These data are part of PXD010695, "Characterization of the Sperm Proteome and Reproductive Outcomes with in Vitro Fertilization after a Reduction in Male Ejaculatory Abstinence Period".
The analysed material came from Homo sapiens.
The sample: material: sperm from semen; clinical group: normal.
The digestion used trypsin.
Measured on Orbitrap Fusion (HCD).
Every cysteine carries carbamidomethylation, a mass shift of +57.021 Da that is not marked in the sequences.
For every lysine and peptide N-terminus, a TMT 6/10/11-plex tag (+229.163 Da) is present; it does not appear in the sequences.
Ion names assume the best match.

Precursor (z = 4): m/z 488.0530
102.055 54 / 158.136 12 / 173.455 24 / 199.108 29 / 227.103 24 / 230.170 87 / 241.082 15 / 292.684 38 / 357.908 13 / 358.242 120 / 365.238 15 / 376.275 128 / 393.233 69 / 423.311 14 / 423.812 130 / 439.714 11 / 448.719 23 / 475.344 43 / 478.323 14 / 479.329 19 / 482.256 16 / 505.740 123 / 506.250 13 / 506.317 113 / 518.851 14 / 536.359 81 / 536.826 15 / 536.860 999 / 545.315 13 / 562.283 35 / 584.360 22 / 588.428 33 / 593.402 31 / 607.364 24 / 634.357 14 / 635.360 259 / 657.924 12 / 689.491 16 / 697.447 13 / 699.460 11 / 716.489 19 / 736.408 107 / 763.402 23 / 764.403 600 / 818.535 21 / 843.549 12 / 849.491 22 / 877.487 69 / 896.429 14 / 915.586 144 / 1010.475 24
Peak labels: 102.055 = imm(E) | 199.108 = int(PE-CO) | 227.103 = int(PE) | 230.170 = whole tag | 358.242 = y(5) 3+ | 365.238 = a(1) | 376.275 = y(1) | 393.233 = b(1) | 423.812 = y(3) 2+ | 478.323 = a(2) | 479.329 = y(4)-H2O 2+ | 506.317 = b(2) | 536.860 = y(5) 2+ | 584.360 = int(PEK) | 593.402 = y(6) 2+ | 607.364 = a(3) | 635.360 = b(3) | 657.924 = y(7) 2+ | 697.447 = int(LPEK) | 736.408 = a(4) | 764.403 = b(4) | 849.491 = a(5) | 877.487 = b(5)
Peptide call: YLEELPEKLK (99%)
Modified residues: only the fixed ones
Theoretical neutral mass: 1948.1854 Da
Intensity explained: 78%
Bonds covered: 7 of 9
Measured neutral mass: 1948.183 Da
Stretches of unproven order: P6-E7, K8-L9